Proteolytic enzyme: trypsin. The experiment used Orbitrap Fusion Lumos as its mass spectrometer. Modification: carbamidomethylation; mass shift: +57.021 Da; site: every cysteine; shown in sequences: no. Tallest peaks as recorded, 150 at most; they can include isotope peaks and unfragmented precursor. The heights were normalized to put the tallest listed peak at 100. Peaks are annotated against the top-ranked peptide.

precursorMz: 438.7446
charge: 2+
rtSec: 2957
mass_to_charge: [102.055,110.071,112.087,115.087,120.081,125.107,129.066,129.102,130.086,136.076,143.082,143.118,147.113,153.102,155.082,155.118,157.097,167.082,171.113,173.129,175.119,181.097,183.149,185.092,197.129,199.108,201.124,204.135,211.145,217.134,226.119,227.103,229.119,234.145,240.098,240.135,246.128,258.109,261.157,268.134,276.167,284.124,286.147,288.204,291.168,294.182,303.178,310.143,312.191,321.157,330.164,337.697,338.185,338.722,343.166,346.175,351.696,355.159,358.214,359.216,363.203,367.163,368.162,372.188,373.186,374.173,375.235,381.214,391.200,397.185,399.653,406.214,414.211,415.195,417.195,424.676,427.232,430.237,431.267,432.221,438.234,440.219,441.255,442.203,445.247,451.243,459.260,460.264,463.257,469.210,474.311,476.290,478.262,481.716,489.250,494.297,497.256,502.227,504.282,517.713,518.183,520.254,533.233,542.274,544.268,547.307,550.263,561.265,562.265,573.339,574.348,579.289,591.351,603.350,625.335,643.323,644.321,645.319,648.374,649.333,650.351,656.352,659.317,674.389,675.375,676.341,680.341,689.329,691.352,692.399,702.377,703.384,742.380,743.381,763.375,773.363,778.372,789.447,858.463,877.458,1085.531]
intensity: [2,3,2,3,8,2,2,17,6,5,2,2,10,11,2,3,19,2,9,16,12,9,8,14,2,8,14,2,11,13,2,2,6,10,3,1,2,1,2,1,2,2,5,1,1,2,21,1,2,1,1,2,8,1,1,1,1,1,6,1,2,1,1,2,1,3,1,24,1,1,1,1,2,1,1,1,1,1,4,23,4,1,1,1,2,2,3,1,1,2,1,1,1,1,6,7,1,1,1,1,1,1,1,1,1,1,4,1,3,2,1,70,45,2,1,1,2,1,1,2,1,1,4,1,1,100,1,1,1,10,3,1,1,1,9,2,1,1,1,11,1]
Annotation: y1 147.113, y2 234.145, y3 381.214, y4 494.297, y5 591.351, y6 692.399, y7 789.447, b2 185.092, y1-H2O 129.102, y1-NH3 130.086, y3-H2O 363.203, y4-H2O 476.290, y5-H2O 573.339, y6-H2O 674.389, y6-NH3 675.375, y6-H2O^2+ 337.697, b2-H2O 167.082, b5-H2O 478.262, b6-H2O 625.335, a2 157.097, p-NH3^2+ 430.237, internal-TPI-H2O 294.182, internal-TPI 312.191, internal-PIF 358.214, internal-PIFS 445.247, internal-TPIF 459.260, F immonium 120.081, internal-PIF 13C 359.216, internal-TPIF 13C 460.264
Proposed sequence: SPTPIFSK (high)
Molecular formula: C41H65N9O12
Calculated monoisotopic mass: 875.4753 Da
Error: -0.7 ppm
Cleavages seen: 7 of 7
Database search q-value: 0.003
Order not shown by the fragments: none